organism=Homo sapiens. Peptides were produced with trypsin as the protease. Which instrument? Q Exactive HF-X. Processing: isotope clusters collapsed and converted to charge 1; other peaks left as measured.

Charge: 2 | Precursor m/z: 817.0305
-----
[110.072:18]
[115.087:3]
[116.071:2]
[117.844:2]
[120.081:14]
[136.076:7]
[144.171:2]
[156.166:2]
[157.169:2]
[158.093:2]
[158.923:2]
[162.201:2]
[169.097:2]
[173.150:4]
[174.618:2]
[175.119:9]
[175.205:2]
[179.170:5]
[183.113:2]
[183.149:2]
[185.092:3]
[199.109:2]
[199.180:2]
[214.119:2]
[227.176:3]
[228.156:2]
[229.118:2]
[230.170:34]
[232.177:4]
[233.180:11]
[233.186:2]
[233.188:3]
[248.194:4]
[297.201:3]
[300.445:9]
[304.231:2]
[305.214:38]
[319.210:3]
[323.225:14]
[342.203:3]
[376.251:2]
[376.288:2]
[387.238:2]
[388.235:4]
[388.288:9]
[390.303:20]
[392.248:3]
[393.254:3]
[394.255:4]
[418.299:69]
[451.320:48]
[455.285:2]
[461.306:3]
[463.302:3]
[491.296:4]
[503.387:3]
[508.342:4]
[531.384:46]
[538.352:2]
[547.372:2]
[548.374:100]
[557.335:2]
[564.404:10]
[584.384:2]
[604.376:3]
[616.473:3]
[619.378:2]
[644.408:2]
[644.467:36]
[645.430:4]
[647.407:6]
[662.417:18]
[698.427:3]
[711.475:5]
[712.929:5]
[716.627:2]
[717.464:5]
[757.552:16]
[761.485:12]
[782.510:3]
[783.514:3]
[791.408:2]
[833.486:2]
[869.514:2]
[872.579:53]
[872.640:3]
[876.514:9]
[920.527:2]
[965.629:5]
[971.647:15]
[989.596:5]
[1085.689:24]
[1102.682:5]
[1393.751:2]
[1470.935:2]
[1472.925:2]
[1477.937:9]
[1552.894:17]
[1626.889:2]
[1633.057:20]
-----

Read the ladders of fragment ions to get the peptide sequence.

Precursor m/z = 817.0305, charge = 2+, neutral mass = 1632.046 Da.

The y-ion series, read from the C-terminus, with a start of 19.018 (water plus a proton):
y1 451.320: +432.302 = K(+304.21)
y2 548.374: +97.054 = P
y3 662.417: +114.043 = N
y4 761.485: +99.068 = V
y5 876.514: +115.029 = D
y6 989.596: +113.082 = L/I
y7 1102.682: +113.086 = L/I
MH+ exceeds the last y ion by 530.37, corresponding to tentatively L/I + L/I, after taking off the terminal +304.21

b series | from N-terminus | start H+ (1.007):
b1 418.299: +417.292 = L/I with the terminal +304.21
b2 531.384: +113.085 = L/I
b3 644.467: +113.083 = L/I
b4 757.552: +113.085 = L/I
b5 872.579: +115.027 = D
b6 971.647: +99.068 = V
b7 1085.689: +114.042 = N
Subtract the last b ion from the whole peptide (MH+, less water): 529.35 = possibly K(+304.21) + P (order not shown)

matched_peptide = (+304.21)-LILLDVNPK(+304.21); calculated_mass = 1632.047 Da. Caveat: nothing in these steps tells L from I.

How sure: 99%
Identified fragments:
mz,ion
548.37,y2
418.30,b1
872.58,b5
451.32,y1
531.38,b2
305.21,tag ion
644.47,b3
1085.69,b7
390.30,a1
1633.06,precursor
662.42,y3
757.55,b4
971.65,b6
761.49,y4
876.51,y5
989.60,y6
1102.68,y7
616.47,a3
227.18,internal IL
503.39,a2
342.20,internal LLD
199.18,internal IL-CO
455.29,internal ILLD
229.12,internal LD
644.41,y3-H2O
214.12,internal VN